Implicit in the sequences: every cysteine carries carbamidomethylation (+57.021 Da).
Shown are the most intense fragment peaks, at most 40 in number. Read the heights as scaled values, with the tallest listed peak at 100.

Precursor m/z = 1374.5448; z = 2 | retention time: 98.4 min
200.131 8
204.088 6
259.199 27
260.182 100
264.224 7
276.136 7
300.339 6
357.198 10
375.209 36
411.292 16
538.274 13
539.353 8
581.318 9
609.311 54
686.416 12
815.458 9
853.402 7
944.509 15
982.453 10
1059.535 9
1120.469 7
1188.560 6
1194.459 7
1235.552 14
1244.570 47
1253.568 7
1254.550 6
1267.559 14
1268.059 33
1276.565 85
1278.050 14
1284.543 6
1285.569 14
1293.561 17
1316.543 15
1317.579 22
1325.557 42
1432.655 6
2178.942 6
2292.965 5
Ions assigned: y2 264.224 | y3 411.292 | y4 539.353 | y5 686.416 | y6 815.458 | y7 944.509 | y8 1059.535 | y9 1188.560 | y11 1432.655 | b2 260.182 | b3 375.209 | b4 538.274 | b5 609.311 | b7 853.402 | b8 982.453 | b3-18 357.198 | a5 581.318 | precursor-98^2+ 1325.557 | internal FQ 276.136
Candidates, best first:
- R[Label:13C(6)]PDYAPM[Oxidation]ES[Phospho]S[Phospho]DEEDEEFQFIK[Label:2H(4)], probability 99%
Mods: a heavy SILAC label on R1, oxidation on M7, phosphorylation on S9, phosphorylation on S10 and a SILAC label on K21
Elemental formula: C105[13C]6H158[2H]4N26O49P2S
Theoretical neutral mass: 2747.0632 Da
Precursor error: +4.3 ppm
Explained intensity: 51%
Cleavages seen: 15 of 20
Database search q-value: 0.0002
Taxon: Homo sapiens

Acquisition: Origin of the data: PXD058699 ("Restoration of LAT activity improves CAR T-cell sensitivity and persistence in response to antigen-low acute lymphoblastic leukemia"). Taxon: Homo sapiens. Conditions of this sample: strain: Jurkat (CD22BBz CAR clone) co-incubated with NALM6; material: cells; time: 15 min co-incubation; extract: phosphopeptides (TiO2 and Fe-NTA enrichment); fraction: high pH fraction 11. Protease used: trypsin. Run on Q Exactive HF-X, fragmented with HCD.